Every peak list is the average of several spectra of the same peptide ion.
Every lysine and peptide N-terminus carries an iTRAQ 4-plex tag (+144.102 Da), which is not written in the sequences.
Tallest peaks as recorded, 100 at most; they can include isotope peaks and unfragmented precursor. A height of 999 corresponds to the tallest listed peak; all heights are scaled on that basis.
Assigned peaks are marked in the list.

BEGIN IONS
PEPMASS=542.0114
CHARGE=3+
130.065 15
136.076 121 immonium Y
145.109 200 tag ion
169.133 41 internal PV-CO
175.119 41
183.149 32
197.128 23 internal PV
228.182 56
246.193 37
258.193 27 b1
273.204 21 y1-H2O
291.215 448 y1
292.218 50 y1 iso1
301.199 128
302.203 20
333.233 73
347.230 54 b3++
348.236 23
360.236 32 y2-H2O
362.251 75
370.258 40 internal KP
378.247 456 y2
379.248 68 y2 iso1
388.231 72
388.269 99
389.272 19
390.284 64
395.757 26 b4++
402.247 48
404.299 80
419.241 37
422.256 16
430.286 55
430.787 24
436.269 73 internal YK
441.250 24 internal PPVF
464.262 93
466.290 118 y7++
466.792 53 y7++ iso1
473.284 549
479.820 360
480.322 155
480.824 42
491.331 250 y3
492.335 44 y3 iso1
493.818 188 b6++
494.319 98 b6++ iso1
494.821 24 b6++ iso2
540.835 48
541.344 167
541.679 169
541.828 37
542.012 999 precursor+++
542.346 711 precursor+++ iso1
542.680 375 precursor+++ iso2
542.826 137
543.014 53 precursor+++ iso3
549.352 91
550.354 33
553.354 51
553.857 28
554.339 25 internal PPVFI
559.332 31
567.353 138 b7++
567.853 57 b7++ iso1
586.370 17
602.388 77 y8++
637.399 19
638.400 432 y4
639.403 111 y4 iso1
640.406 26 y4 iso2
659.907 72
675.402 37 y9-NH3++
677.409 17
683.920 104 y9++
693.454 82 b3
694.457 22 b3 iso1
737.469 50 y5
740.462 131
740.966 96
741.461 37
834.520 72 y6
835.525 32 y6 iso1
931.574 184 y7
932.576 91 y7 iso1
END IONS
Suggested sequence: IYKPPVFISK
ID confidence: 99%
Not ruled out: none
Modified residues: only the fixed ones; Molecular formula: C72[13C]9H130N15[15N]3O16; Calculated mass: 1623.0125 Da; Bonds covered: 9 of 9; Residues whose order the peaks leave open: none

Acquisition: Species sampled: Plasmodium falciparum. Note that fragmentation was by HCD.